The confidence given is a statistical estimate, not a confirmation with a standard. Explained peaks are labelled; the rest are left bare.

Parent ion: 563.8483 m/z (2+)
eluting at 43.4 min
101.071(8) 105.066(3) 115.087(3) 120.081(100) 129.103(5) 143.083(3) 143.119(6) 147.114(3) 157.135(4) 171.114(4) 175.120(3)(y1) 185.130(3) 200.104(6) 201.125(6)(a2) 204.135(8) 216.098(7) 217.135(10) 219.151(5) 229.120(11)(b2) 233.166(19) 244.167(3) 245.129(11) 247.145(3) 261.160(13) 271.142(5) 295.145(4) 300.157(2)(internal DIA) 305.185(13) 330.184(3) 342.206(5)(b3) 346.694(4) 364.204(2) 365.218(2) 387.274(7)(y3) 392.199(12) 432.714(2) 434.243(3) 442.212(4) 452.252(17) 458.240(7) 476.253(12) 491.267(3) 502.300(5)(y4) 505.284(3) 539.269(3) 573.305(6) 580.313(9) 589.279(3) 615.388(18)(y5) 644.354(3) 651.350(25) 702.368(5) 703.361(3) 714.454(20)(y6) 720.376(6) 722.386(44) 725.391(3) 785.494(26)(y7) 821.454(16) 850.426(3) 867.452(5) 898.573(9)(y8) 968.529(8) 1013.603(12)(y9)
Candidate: IDIAVLDVLR, almost certain, 99%
Modified residues: none; Theoretical neutral mass: 1125.6758 Da; Precursor mass error: +5.6 ppm; Cleavages seen: 8 of 9; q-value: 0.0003; From protein: PHP domain-containing protein (C3Y92_02830, A0A4P6HY53); Residues: 266-275; Neutral mass: 1125.682 Da
Likely also present: FLSQPFFVAAQFTGK (3+), giving y1 = 147.114; y2 = 204.135; b2 = 261.160; y3 = 305.185; y4 = 452.252; b4 = 476.253; b5 = 573.305; y5 = 580.313; y6 = 651.350; b6 = 720.376; y7 = 722.386; y8 = 821.454; y9 = 968.529

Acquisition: Conditions of this sample: material: cells; genotype: wild type; treatment: electron donor: methanol; dose: 20 mM; medium: sulfate basal medium with cobalt and vitamin B12; time: mid-exponential phase. The enzyme used for digestion was trypsin. The mass spectrometer used was Orbitrap Exploris 480, with HCD as the fragmentation method.